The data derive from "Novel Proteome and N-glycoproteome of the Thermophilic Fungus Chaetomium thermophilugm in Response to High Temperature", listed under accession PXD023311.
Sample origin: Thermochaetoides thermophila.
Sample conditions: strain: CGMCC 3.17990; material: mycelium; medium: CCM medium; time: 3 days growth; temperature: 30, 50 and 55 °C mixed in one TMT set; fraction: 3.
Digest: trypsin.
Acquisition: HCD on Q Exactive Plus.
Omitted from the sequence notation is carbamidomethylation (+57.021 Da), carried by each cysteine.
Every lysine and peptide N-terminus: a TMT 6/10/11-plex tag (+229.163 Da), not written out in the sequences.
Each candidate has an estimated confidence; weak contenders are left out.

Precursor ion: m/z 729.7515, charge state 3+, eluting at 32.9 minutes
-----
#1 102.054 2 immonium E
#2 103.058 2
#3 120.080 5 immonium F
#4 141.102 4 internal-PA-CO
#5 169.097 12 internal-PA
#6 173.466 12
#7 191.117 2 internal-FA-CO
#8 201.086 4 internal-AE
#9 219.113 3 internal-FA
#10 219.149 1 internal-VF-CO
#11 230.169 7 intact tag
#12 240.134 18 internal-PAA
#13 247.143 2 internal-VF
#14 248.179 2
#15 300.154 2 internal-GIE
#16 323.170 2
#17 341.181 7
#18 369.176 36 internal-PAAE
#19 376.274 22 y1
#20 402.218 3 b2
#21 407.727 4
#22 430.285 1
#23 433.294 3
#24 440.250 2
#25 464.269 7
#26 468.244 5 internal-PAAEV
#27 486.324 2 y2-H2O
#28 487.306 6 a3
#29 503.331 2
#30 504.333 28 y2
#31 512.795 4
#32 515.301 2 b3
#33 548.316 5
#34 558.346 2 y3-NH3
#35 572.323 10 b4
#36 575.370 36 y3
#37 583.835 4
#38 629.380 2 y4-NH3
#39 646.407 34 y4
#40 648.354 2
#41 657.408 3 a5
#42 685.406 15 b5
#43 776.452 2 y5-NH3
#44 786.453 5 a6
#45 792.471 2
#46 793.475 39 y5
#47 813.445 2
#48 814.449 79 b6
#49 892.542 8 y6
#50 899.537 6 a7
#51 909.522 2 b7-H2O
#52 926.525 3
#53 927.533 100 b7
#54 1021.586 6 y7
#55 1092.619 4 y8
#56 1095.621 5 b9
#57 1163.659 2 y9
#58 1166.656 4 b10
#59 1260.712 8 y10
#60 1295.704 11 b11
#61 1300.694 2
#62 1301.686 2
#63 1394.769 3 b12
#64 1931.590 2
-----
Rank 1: GDLGIEIPAAEVFAAQK
Chance of being right: 0.99
Modifications: only the fixed ones
Formula: C94[13C]8H165N21[15N]2O29
Calculated monoisotopic mass: 2186.2353 Da
Precursor error: -1.2 ppm
Share of listed intensity explained: 88%
Protein match: Pyruvate kinase (CTHT_0017880, G0S2N6)
Position in protein: 278-294
Taxon: Chaetomium thermophilum
Neutral mass: 2186.233 Da
Stretches of unproven order: G1-D2